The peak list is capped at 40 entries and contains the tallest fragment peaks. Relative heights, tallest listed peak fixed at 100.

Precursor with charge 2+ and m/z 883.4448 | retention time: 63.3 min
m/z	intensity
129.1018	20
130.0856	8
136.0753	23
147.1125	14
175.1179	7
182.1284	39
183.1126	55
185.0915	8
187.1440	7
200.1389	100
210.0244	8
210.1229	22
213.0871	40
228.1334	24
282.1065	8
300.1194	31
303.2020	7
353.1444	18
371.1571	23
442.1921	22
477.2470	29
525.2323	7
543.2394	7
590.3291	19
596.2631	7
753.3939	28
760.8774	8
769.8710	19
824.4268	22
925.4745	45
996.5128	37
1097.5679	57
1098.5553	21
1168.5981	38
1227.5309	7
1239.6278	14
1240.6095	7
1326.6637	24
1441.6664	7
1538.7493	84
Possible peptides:
- QVPDSAATATAYLC[Propionamide]GVK (90%)
Modified residues: propionamide on C14
Chemical formula: C76H124N20O26S
Residues whose order the peaks leave open: Q1-V2, P3-D4, G15-V16
Peak annotations: 147.1125 -> y1, 303.2020 -> y3, 477.2470 -> y4, 590.3291 -> y5, 753.3939 -> y6, 824.4268 -> y7, 925.4745 -> y8, 996.5128 -> y9, 1097.5679 -> y10, 1168.5981 -> y11, 1239.6278 -> y12, 1326.6637 -> y13, 1538.7493 -> y15, 769.8710 -> y15²⁺, 228.1334 -> b2, 129.1018 -> y1-H2O, 130.0856 -> y1-NH3, 760.8774 -> y15-H2O²⁺, 210.1229 -> b2-H2O, 200.1389 -> a2, 185.0915 -> internal PD-CO, 213.0871 -> internal PD, 282.1065 -> internal PDS-H2O, 300.1194 -> internal PDS, 371.1571 -> internal PDSA, 442.1921 -> internal PDSAA, 543.2394 -> internal PDSAAT, 136.0753 -> Y immonium

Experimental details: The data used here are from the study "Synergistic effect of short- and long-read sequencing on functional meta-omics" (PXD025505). The study compares short-read, long-read and hybrid metagenomic assemblies for gene and protein prediction. For one human fecal sample from a healthy volunteer, metatranscriptomic and metaproteomic data were used to check the metagenome-based protein predictions. The single metaproteomic run is searched against the predicted protein databases. Conditions of this sample: organism: human gut metagenome; material: feces; clinical group: healthy; extract: protein fraction from sequential DNA/RNA/protein extraction, in-gel tryptic digest. Protein digestion was performed with trypsin. Data were collected on Q Exactive HF.